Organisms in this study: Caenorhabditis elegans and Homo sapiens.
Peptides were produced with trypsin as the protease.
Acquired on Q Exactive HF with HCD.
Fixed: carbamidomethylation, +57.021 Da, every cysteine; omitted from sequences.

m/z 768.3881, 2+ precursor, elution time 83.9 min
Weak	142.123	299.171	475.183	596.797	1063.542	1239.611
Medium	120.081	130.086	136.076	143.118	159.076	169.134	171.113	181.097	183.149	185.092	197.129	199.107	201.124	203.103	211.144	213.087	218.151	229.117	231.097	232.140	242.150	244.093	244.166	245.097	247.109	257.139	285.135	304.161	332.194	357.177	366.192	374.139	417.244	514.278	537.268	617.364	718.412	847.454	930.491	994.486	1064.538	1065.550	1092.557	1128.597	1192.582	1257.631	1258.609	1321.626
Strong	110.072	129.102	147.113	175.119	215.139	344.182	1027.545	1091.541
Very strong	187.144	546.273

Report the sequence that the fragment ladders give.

The neutral mass calculated from the precursor m/z 768.3881 and charge 2+ is 1534.762 Da.

y ladder as read from the C-terminus, with water plus a proton (19.018) as the base:
y1 175.119: +156.101 = R
y2 304.161: +129.042 = E
y3 417.244: +113.083 = L/I
y5 617.364: +200.120 = tentatively L/I + S, or T + V, order unknown
y6 718.412: +101.048 = T
y7 847.454: +129.042 = E
y8 994.486: +147.032 = M(+15.99)
y9 1091.541: +97.055 = P
y10 1192.582: +101.041 = T
y11 1321.626: +129.044 = E
Spacing between the final y ion and MH+: 214.14 = tentatively L/I + T, order unknown

Beginning at a proton (1.007), read the b ions from the N-terminus:
b2 215.139: +214.132 = tentatively L/I + T, order unknown
b3 344.182: +129.043 = E

Combined: <gap 214.132>ETPM[+15.9949]ET<gap 200.120>LER. These steps give only the mass of each gap. Any L could be I.

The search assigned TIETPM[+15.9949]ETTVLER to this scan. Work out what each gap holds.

214.132 = TI (calculated 214.132)
200.120 = TV (calculated 200.116)
Whole peptide: calculated 1534.755 Da, measured 1534.762.

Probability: 0.99
Peak assignments: 171.113: TP-CO internal | 175.119: y1 | 181.097: TP-H2O internal | 185.092: TT-H2O internal | 187.144: a2 | 197.129: b2-H2O | 199.107: TP internal | 201.124: TV internal | 203.103: TT internal | 213.087: ET-H2O internal | 215.139: b2 | 231.097: ET internal | 245.097: PM[+15.9949] internal | 304.161: y2 | 344.182: b3 | 374.139: PM[+15.9949]E internal | 417.244: y3 | 475.183: ETPM[+15.9949] internal | 514.278: y9-CH4SO++ | 537.268: y9-H2O++ | 546.273: y9++ | 596.797: y10++ | 617.364: y5 | 718.412: y6 | 847.454: y7 | 930.491: y8-CH4SO | 994.486: y8 | 1027.545: y9-CH4SO | 1091.541: y9 | 1128.597: y10-CH4SO | 1192.582: y10 | 1257.631: y11-CH4SO | 1321.626: y11